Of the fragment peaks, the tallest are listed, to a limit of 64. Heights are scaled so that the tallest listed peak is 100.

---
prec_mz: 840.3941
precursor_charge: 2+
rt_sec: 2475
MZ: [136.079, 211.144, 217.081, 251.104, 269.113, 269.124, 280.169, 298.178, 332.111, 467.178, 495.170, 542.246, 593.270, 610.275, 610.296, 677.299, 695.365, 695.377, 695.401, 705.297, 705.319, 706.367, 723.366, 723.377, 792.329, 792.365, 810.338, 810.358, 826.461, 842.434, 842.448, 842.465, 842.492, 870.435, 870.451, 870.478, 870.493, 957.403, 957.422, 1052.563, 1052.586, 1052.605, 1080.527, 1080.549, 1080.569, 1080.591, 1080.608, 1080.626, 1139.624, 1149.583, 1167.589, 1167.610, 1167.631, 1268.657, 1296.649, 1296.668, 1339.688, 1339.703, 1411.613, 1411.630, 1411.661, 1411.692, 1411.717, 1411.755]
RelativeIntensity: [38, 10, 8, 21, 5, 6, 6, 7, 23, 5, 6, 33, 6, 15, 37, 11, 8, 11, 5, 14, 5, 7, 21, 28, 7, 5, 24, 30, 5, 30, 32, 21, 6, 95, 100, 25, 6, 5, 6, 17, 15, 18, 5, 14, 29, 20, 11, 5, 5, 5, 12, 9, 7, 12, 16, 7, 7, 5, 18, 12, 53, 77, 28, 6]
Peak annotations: y2 (269.113); y7 (810.358); y8 (957.422); b5 (610.296); b6 (723.377); b7 (870.451); b9 (1080.591); b10 (1167.610); b11 (1296.649); b12 (1411.692); y2-18 (251.104); y4-18 (495.170); y7-18 (792.329); b5-17 (593.270); b10-18 (1149.583); a7 (842.448); a9 (1052.586); a10 (1139.624); PLS internal (298.178); SED internal (332.111); PLSED internal (542.246)
Peptide: [Gln->pyro-Glu]-QDLNRIFPLSEDYS
Conf.: 0.99
Close rivals: n/a
PTMs: cyclisation to pyroglutamate on the N-terminus; Elemental formula: C75H110N18O26; Calculated monoisotopic mass: 1678.7839 Da; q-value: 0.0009; Protein: Serglycin (SRGN, P10124); Position in protein: 81-94; Protein's organism: Homo sapiens

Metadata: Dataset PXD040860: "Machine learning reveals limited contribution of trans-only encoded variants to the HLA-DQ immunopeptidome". Biological source: Homo sapiens. The sample: run type: fraction series; strain: IHW09084; material: HLA-homozygous B lymphoblastoid cells; medium: RPMI with 15% fetal bovine serum and sodium pyruvate; extract: HLA-DQ-bound peptides (SPVL3 antibody affinity eluate); fraction: RP-HPLC fraction 23. Which protease was used? None; the peptides were measured undigested. Acquisition instrument: TripleTOF 5600.